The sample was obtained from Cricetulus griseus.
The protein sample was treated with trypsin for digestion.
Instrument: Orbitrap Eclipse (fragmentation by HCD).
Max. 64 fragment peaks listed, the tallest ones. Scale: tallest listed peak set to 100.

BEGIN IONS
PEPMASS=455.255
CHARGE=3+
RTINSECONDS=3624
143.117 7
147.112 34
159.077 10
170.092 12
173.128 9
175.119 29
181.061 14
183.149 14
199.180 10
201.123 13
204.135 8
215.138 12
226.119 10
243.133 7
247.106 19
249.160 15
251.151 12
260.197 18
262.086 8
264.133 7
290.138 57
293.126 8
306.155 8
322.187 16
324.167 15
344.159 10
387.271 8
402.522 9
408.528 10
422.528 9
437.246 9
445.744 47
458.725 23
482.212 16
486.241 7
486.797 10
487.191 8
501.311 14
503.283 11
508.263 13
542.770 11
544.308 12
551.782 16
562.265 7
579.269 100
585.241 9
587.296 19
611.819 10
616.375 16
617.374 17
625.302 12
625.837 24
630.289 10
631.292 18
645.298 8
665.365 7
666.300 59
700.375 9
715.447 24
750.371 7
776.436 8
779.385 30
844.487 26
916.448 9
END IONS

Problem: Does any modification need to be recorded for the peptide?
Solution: Modifications to report: none.

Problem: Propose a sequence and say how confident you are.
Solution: IYDKETLNVLR - 0.99

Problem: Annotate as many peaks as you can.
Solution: 175.119 y(1); 249.160 a(2); 387.271 y(3); 486.797 y(8)²⁺; 501.311 y(4); 544.308 y(9)²⁺; 625.837 y(10)²⁺; 715.447 y(6); 750.371 b(6); 844.487 y(7)
Likely also present: NM[Oxidation]SVHLSPC[Carbamidomethyl]FR/3 at m/z 455.21, with 262.086 b(2); 322.187 y(2); 579.269 y(4); 585.241 b(5); 666.300 y(5); 779.385 y(6); 916.448 y(7)